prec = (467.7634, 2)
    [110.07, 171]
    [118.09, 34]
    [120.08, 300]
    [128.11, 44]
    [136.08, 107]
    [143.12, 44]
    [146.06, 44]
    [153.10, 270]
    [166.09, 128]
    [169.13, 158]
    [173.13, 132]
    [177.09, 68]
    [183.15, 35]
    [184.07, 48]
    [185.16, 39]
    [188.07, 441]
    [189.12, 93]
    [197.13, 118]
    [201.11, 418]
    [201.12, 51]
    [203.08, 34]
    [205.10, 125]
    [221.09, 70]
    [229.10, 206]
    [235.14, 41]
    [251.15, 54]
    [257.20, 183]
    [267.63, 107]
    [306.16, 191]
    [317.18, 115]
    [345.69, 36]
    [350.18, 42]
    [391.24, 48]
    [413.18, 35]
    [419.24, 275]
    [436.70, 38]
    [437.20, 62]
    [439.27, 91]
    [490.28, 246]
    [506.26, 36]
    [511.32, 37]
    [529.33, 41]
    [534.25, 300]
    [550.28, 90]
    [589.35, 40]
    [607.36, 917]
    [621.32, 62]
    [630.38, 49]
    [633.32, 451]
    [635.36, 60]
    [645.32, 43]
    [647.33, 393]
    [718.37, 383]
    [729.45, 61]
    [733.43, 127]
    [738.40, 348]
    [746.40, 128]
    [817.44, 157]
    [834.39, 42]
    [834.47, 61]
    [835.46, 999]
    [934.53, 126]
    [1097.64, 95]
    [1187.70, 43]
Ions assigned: imm. H (110.07), y1 (118.09), a2 (169.13), y2 (189.12), b2 (197.13), internal-PAH (306.16), internal-PAHI (419.24), internal-MPAH (437.20), y4 (439.27), internal-PAHIA (490.28), internal-PMPAH (534.25), y6 (607.36), b6 (633.32), internal-PMPAHI (647.33), y7 (738.40), b7 (746.40), b8 (817.44), p (934.53)
ID: VPMPAHIAV - very high, 99%
PTMs: none; Elemental formula: C43H71N11O10S; Theoretical neutral mass: 933.5106 Da; Share of listed intensity explained: 43%; Bonds covered: 6 of 8; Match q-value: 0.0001; Protein: Rap guanine nucleotide exchange factor 2 (RAPGEF2, Q9Y4G8); Neutral mass: 933.512 Da

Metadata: The sample material stems from Homo sapiens. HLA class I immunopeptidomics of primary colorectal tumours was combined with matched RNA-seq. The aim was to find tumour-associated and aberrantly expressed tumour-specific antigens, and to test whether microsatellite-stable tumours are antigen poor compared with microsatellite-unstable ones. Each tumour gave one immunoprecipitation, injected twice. Conditions of this sample: material: primary tumor tissue (colon); clinical group: colorectal adenocarcinoma; extract: HLA class I peptides (W6/32 immunoprecipitation). Proteolytic digestion was not part of the sample preparation. The peptides were measured on Orbitrap Ascend.